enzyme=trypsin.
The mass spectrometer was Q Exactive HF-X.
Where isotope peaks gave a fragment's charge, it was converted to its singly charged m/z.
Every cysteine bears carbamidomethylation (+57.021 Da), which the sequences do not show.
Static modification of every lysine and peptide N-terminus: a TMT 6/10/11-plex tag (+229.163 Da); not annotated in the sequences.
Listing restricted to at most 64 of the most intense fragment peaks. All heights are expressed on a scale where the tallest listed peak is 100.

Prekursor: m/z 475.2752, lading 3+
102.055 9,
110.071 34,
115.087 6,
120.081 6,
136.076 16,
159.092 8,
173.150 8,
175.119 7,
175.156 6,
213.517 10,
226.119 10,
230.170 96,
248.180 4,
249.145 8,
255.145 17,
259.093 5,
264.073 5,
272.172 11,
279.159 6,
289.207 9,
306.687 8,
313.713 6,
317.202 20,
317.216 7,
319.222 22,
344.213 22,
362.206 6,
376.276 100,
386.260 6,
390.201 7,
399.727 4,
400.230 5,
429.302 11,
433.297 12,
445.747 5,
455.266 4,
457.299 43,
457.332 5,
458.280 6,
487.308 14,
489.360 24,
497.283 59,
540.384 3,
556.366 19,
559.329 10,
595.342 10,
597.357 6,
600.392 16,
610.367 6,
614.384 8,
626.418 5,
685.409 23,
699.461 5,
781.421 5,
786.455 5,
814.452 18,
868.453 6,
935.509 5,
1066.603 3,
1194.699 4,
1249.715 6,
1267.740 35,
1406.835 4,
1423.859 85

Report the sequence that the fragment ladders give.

The precursor at m/z 475.2752, charge 3+, has a neutral mass of 1422.804 Da.

y series, read from the C-terminus, starting from water plus a proton (19.018):
y1 175.119: +156.101 = R
y2 272.172: +97.053 = P
y3 400.230: +128.058 = Q
y4 497.283: +97.053 = P
y5 610.367: +113.084 = L/I
y7 868.453: +258.086 = a mass that would fit E + E
The last y ion falls 555.36 short of MH+, which corresponds to residues not identified by this step

b ladder, read from the N-terminal end, beginning with a proton (1.007):
b1 344.213: +343.206 = N with the terminal +229.16
b2 457.299: +113.086 = L/I
b3 556.366: +99.067 = V
b4 685.409: +129.043 = E
b5 814.452: +129.043 = E

The spectrum is assigned to NLVEELPQPR, calculated mass 1422.803 Da. Caveat: nothing in these steps tells L from I.

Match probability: 0.99
Peak identities: 102.06 is immonium E | 175.12 is y1 | 230.17 is intact tag | 249.15 is y4++ | 255.15 is y2-NH3 | 272.17 is y2 | 344.21 is b1 | 400.23 is y3 | 429.30 is a2 | 457.30 is b2 | 497.28 is y4 | 556.37 is b3 | 610.37 is y5 | 685.41 is b4 | 786.46 is a5 | 814.45 is b5 | 868.45 is y7